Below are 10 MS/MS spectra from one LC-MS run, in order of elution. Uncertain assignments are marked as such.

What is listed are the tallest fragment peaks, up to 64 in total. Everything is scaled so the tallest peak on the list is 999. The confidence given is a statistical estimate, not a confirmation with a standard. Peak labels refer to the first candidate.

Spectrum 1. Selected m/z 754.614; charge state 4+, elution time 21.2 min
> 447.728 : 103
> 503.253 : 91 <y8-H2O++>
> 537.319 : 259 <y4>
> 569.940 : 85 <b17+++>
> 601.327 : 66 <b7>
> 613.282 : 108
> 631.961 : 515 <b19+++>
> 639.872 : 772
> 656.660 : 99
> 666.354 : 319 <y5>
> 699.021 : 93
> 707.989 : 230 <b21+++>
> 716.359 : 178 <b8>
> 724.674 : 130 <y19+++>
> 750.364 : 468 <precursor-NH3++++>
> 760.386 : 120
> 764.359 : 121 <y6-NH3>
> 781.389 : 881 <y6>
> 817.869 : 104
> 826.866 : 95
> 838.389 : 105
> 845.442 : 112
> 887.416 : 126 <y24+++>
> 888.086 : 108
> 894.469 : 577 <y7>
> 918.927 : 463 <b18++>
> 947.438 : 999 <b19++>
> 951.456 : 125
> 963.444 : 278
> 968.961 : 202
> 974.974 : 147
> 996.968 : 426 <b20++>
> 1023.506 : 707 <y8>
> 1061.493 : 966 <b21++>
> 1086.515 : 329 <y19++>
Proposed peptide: KGGLSTGDKPGGEH[+57.0215]AEEEGVEIDESKFR 10% or KGGLSTGDKPGGE[+57.0215]HAEEEGVEIDESKFR 5% or KGGLSTGDKPGGEHAE[+57.0215]EEGVEIDESKFR 5% or KGGLSTGDKPGGEHAEE[+57.0215]EGVEIDESKFR 5%
Positional isomers that this scan does not fully resolve.

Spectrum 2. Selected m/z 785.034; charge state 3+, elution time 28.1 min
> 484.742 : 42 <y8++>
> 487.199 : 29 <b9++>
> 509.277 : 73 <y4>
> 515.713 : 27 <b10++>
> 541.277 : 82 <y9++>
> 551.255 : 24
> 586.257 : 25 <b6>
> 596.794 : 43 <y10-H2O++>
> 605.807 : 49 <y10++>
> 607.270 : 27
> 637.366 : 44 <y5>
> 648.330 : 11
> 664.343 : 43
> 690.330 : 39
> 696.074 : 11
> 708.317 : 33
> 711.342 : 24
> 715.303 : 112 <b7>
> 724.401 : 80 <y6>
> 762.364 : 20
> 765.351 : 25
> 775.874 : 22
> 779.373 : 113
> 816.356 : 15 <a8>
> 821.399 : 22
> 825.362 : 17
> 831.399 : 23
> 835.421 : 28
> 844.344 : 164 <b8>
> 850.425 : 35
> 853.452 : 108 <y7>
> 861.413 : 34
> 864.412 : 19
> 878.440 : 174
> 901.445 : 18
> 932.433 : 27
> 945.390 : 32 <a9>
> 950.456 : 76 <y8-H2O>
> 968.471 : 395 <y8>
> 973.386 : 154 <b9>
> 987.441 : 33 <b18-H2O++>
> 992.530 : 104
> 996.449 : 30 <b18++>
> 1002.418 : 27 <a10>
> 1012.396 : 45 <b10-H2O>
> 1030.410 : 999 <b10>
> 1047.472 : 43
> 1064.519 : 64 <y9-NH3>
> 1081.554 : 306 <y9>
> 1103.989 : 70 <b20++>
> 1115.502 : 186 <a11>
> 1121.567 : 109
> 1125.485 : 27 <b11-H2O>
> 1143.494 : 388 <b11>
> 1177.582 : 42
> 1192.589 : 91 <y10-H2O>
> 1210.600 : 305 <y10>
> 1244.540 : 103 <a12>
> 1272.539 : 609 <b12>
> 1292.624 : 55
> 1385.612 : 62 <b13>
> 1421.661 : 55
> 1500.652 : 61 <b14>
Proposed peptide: [+27.9949]-SGGERAEEEGIEIDESKFTNK 65% or S[+27.9949]GGERAEEEGIEIDESKFTNK 20%
Positional isomers that this scan does not fully resolve.

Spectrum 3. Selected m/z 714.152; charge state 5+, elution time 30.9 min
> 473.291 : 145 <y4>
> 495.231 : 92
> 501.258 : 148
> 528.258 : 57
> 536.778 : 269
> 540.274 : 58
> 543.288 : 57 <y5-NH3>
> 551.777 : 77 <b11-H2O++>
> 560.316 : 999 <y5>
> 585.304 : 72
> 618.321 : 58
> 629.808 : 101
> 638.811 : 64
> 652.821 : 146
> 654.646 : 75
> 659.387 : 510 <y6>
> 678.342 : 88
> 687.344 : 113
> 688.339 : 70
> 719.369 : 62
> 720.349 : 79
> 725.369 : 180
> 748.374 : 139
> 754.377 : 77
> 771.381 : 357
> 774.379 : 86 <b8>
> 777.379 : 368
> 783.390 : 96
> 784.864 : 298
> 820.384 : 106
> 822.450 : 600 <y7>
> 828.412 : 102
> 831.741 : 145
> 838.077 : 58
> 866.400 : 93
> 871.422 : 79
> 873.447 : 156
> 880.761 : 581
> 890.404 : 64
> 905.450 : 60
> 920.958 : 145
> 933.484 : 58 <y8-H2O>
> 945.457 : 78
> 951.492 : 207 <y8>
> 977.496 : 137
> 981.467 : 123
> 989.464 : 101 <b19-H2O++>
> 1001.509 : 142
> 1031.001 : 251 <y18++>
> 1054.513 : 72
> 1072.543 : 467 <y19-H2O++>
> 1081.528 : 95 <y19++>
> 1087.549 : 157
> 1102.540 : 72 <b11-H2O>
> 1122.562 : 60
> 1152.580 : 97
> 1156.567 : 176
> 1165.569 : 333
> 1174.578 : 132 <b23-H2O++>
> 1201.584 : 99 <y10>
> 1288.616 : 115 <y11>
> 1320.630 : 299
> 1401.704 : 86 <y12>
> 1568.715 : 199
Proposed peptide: GKGMVDSVFQAPMGTGTH[+57.0215]HAVLSSYEYVSQGLR 15% or GKGMVDSVFQAPMGTGTHH[+57.0215]AVLSSYEYVSQGLR 15%
Positional isomers that this scan does not fully resolve.

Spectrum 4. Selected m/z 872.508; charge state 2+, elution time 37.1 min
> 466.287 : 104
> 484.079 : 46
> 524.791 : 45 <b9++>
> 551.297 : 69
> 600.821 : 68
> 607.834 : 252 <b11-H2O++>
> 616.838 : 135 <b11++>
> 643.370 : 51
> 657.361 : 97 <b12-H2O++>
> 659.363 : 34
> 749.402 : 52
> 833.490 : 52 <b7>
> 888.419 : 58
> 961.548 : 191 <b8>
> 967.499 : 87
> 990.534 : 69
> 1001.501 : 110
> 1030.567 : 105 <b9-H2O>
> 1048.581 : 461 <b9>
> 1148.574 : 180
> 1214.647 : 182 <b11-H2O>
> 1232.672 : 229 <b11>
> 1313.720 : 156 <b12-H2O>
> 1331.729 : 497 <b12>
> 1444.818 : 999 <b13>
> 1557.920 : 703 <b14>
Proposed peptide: LVELLQHQSPSVLIPA 90%

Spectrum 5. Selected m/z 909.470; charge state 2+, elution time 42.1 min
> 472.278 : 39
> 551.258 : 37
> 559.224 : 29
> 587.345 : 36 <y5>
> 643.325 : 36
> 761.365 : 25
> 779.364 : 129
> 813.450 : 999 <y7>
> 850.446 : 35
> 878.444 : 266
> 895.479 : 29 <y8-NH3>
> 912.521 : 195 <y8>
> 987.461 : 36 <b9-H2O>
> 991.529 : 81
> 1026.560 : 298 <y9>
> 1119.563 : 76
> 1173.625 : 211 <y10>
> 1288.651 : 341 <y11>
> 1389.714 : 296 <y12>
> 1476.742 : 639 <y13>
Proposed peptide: EVLSTS[+27.9949]FNVPEELLGR 85%

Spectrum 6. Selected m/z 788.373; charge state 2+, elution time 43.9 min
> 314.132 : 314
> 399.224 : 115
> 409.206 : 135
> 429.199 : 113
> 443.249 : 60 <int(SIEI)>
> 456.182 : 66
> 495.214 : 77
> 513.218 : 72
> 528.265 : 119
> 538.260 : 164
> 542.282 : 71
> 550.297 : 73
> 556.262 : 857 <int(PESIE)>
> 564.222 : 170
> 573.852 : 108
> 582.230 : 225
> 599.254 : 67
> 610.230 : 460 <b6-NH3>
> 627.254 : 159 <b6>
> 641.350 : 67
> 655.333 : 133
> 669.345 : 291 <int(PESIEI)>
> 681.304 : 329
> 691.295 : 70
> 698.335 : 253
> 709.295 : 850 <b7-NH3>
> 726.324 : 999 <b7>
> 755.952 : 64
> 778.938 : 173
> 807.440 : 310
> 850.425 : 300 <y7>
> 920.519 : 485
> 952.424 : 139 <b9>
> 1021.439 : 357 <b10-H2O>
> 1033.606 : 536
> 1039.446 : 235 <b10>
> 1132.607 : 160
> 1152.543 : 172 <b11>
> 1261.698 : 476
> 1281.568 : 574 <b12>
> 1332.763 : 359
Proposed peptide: NGPDGWVPESIEIY 90%

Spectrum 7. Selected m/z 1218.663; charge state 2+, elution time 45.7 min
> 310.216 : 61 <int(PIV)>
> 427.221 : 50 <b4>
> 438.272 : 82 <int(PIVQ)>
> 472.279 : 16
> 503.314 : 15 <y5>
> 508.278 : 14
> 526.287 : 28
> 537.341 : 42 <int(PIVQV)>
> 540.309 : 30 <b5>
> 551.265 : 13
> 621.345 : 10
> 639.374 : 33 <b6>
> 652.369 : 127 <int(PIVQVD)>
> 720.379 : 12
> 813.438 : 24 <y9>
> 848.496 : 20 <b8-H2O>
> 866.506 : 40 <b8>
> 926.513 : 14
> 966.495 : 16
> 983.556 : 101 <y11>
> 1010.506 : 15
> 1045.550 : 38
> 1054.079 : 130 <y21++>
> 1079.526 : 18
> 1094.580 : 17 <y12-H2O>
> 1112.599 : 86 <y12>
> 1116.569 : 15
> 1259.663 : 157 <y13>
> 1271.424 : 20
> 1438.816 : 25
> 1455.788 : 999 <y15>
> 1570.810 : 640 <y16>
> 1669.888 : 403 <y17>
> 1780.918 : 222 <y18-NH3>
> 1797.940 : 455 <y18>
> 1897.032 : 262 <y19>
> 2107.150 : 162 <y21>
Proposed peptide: SEIPIVQVDPVFEGLD[-18.0106]GGVGSLVK 80%

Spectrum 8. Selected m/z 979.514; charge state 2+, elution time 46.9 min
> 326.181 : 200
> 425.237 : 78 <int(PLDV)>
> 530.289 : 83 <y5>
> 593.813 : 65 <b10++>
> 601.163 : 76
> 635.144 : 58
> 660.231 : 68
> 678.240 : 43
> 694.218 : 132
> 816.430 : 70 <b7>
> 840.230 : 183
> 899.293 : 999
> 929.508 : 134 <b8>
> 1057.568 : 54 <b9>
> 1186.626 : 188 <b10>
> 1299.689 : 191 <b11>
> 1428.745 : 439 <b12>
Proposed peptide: KC[+57.0215]VLSDLIQEIEPLDVS 90%

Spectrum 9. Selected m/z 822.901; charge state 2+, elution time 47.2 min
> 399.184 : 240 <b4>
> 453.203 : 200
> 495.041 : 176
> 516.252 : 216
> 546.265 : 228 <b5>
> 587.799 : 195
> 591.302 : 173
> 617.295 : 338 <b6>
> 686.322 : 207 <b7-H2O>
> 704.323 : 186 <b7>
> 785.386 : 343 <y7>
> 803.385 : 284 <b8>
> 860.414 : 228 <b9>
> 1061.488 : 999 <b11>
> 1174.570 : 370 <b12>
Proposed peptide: TPAEFASVGSNIFGTF 99%

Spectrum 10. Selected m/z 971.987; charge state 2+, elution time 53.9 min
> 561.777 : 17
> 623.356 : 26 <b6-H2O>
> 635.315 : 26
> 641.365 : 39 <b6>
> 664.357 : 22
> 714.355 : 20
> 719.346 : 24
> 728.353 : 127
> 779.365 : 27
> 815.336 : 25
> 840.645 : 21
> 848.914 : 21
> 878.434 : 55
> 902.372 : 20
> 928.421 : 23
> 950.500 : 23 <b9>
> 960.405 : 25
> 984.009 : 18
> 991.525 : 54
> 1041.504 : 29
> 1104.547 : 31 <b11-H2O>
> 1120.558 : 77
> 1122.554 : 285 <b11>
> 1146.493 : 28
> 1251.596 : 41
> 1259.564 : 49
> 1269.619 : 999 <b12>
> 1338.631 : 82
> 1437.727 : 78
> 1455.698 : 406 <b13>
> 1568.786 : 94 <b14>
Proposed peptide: IPVPFSPPDGDFWLLAGD 90%

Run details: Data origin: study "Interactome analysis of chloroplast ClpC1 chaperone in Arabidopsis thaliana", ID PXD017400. The sample originates from Arabidopsis thaliana. Experimental condition: material: rosette leaf, StrepTactin affinity eluate. Proteolysis was carried out with trypsin. Instrument: Q Exactive.